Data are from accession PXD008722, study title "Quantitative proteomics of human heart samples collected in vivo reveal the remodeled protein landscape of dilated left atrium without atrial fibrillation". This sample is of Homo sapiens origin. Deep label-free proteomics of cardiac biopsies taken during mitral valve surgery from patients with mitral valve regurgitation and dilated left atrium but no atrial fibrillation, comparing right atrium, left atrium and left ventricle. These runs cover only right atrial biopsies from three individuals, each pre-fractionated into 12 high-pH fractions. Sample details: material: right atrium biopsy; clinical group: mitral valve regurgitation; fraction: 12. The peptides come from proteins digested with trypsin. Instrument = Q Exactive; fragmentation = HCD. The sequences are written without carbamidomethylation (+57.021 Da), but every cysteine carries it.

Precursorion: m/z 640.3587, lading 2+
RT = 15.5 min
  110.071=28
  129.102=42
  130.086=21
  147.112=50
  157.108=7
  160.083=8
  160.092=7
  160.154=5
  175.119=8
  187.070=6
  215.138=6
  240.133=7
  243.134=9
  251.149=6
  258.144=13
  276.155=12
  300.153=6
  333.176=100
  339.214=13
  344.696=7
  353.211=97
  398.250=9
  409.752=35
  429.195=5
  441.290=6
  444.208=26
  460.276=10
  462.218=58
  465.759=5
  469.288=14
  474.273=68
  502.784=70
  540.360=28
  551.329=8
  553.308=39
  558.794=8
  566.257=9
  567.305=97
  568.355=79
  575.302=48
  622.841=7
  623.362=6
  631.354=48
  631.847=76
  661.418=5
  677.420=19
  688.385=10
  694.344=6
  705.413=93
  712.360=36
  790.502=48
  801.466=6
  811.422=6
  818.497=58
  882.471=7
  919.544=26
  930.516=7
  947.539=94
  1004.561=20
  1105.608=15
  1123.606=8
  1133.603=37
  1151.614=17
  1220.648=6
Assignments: 110.071 is H immonium, 129.102 is y(1)-H2O, 130.086 is y(1)-NH3, 147.112 is y(1), 187.070 is internal-EG, 215.138 is internal-LE-CO, 243.134 is internal-LE, 251.149 is internal-HL, 258.144 is y(2)-H2O, 276.155 is y(2), 300.153 is internal-LEG, 333.176 is y(3), 344.696 is b(6)-NH3^2, 353.211 is b(6)^2, 398.250 is b(3), 409.752 is b(7)^2, 429.195 is internal-LEGE, 441.290 is a(4), 444.208 is y(4)-H2O, 462.218 is y(4), 465.759 is b(8)-NH3^2, 469.288 is b(4), 474.273 is b(8)^2, 502.784 is b(9)^2, 540.360 is a(5), 551.329 is b(5)-NH3, 553.308 is y(10)-H2O^2, 558.794 is b(10)-NH3^2, 567.305 is b(10)^2, 568.355 is b(5), 575.302 is y(5), 631.354 is precursor-H2O^2, 631.847 is precursor-NH3^2, 677.420 is a(6), 688.385 is b(6)-NH3, 694.344 is y(6)-H2O, 705.413 is b(6), 712.360 is y(6), 790.502 is a(7), 801.466 is b(7)-NH3, 811.422 is y(7), 818.497 is b(7), 882.471 is y(8), 919.544 is a(8), 930.516 is b(8)-NH3, 947.539 is b(8), 1004.561 is b(9), 1105.608 is a(10), 1123.606 is y(10), 1133.603 is b(10)
Proposed peptide: RLQAVHLEGEK
Assignment confidence: 0.99
Not ruled out: -
Modifications: none; Calculated mass: 1278.7044 Da; Precursor mass error: -1.2 ppm; Share of listed intensity explained: 93%; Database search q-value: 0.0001; From protein: Myomesin-2 (MYOM2, P54296); Protein positions: 485-495; Species: Homo sapiens; Precursor neutral mass: 1278.703 Da; Order not shown by the fragments: L2-Q3